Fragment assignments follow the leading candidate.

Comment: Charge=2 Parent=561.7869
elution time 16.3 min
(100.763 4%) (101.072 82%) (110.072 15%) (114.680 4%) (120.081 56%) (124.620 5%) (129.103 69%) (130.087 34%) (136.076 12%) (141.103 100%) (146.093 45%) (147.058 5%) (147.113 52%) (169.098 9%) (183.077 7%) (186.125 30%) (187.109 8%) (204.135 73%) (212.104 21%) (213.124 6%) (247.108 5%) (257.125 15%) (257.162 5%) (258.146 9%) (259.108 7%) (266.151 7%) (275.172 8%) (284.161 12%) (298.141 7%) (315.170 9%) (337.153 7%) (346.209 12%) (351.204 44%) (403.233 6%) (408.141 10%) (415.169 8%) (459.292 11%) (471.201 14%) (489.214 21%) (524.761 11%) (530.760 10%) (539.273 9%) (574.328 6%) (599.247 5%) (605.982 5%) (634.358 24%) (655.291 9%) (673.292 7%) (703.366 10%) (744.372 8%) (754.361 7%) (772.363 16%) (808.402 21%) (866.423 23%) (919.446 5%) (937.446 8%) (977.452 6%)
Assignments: y1 +K at 147.11, y2 +G at 204.14, y3 +F at 351.20, y7 at 808.40, y8 +E at 937.45, b1 +(+57.02)-K at 186.13, b2 +E at 315.17, b5 +M(+15.99)PN at 673.29, b5^2 at 337.15, b6 +V at 772.36, b7 +F at 919.45, y1-H2O at 129.10, y1-NH3 at 130.09, y2-NH3 at 187.11, b2-NH3 at 298.14, b5-H2O at 655.29, b6-H2O at 754.36, a6 at 744.37, immonium F at 120.08
Leading candidate: (+57.02)-KEM(+15.99)PNVFGK
Confidence in the match: 0.50
Also possible: K(+57.02)EM(+15.99)PNVFGK (0.40)
Positional isomers that this scan does not fully resolve.

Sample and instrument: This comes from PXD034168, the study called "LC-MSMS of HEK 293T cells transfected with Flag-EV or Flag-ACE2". Origin (species): Homo sapiens. Experimental condition: strain: HEK293T; material: cell lysate; genotype: Flag empty vector; treatment: bait: none (Flag empty vector control); extract: anti-FLAG M2 immunoprecipitation, whole gel lane. The protease here was trypsin. Setup: Q Exactive HF, HCD.